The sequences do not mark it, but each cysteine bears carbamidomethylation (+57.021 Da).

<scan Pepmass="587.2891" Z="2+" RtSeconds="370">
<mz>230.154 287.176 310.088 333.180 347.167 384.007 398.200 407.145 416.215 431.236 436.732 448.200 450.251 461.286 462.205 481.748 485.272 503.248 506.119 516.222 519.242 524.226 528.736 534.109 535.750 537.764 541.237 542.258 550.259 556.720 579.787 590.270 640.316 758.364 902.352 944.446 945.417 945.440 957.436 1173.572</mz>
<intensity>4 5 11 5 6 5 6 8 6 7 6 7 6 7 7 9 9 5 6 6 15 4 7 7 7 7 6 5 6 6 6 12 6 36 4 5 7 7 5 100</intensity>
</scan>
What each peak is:
y3+ 333.180
y4+ 448.200
y5+ 519.242
y6+ 590.270
y8+ 758.364
y10+ 944.446
b2+ 230.154
b3+ 287.176
b4+ 416.215
b4-H2O+ 398.200
precursor+ 1173.572
Top hit: TKGEPAAAN[Deamidated]DAK 95%
Formula: C48H80N14O20
Precursor mass error: -3.1 ppm
Share of listed intensity explained: 52%
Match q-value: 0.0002
Protein match: Sec translocon accessory complex subunit YajC (CCNA_02071, A0A0H3CB17)
Position in protein: 91-102
Organism: Caulobacter vibrioides

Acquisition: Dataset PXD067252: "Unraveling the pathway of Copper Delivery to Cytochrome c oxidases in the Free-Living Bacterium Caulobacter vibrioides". The sample under study is from Caulobacter vibrioides NA1000. Sample conditions: strain: NA1000; material: whole cells. The peptides result from digestion with trypsin. Spectra were acquired on timsTOF Pro.